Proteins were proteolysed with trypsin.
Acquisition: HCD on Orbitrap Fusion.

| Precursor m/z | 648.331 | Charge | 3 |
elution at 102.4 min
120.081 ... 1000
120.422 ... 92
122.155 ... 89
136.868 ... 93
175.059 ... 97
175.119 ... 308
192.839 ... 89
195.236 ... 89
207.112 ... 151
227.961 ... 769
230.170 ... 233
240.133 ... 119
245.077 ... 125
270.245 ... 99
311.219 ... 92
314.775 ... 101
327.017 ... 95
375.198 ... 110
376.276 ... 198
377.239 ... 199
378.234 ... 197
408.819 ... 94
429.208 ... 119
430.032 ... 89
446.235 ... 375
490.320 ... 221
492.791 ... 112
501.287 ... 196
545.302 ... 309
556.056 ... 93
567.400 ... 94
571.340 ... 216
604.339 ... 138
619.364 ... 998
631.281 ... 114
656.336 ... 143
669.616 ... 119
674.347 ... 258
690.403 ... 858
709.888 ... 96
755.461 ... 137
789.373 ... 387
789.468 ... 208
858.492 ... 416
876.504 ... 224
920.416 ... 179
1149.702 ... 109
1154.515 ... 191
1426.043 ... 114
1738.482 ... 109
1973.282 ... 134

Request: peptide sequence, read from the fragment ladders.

The uncharged mass of the precursor at m/z 648.331 (3+) is 1941.971 Da.

We read the y series from the C-terminus, starting from water plus a proton (19.018):
y1 175.119: +156.101 = R
y3 375.198: +200.079 = a gap consistent with A + E
y4 446.235: +71.037 = A
y5 545.302: +99.067 = V
y6 674.347: +129.045 = E
y7 789.373: +115.026 = D
y8 920.416: +131.043 = M
y10 1154.515: +234.099 = a gap consistent with A + Y, or F + S, or H + P
What remains between the final y ion and the whole peptide (MH+)? 788.46 = unidentified residues

In the b series, reading runs from the N-terminus and begins at a proton (1.007):
b1 377.239: +376.232 = F with the terminal +229.16
b2 490.320: +113.081 = L/I
b3 619.364: +129.044 = E
b4 690.403: +71.039 = A
b5 789.468: +99.065 = V
b6 876.504: +87.036 = S

Across the two ladders, b 876.504 to the complement of y 920.416: 147.07 = F

From these steps alone: [TMT6plex]-FLEAVSFMDEVA<gap 200.079>R. L = Leu or Ile.

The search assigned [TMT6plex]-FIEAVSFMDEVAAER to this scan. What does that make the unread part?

- AE: calculated 200.080, observed 200.079
The whole peptide comes to 1941.971 Da, against 1941.971 measured.

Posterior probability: 99%
Explained peaks:
m/z 175.12: y1
m/z 375.20: y3
m/z 446.24: y4
m/z 545.30: y5
m/z 674.35: y6
m/z 789.37: y7
m/z 920.42: y8
m/z 1154.52: y10
m/z 377.24: b1
m/z 490.32: b2
m/z 619.36: b3
m/z 690.40: b4
m/z 789.47: b5
m/z 876.50: b6
m/z 429.21: y4-NH3
m/z 656.34: y6-H2O
m/z 858.49: b6-H2O
m/z 245.08: int(DE)
m/z 120.08: imm(F)
m/z 230.17: tag ion